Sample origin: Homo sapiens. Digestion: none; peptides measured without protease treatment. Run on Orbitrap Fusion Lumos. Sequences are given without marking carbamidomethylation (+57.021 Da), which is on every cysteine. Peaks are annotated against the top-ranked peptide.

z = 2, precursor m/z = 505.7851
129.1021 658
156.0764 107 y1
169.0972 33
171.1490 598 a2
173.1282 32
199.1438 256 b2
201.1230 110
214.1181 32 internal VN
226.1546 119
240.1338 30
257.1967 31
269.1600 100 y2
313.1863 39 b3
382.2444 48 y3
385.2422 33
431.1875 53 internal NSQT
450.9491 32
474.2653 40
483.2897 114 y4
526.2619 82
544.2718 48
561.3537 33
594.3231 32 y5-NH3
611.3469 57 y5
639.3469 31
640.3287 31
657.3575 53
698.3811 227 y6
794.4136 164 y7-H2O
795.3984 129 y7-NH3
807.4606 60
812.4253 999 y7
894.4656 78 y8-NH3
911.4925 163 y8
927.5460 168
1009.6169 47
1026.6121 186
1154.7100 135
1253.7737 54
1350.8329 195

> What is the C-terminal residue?
Histidine, i.e. H.

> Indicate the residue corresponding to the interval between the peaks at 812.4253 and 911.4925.
gap=99.0672; residue=valine (V); residue mass=99.0684

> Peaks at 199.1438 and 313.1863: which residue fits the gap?
The distance between the peaks is 114.0425, which fits the residue mass of asparagine (N), 114.0429.

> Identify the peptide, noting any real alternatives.
VVNSQTLLH
Est. probability: 0.99

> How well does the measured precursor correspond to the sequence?
Calculated m/z 505.7851 implies an error of 0.0 ppm.

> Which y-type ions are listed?
y1, y2, y3, y4, y5, y6, y7 and y8.

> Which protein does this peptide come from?
AT-rich interactive domain-containing protein 2 (ARID2, Q68CP9), residues 756 to 764.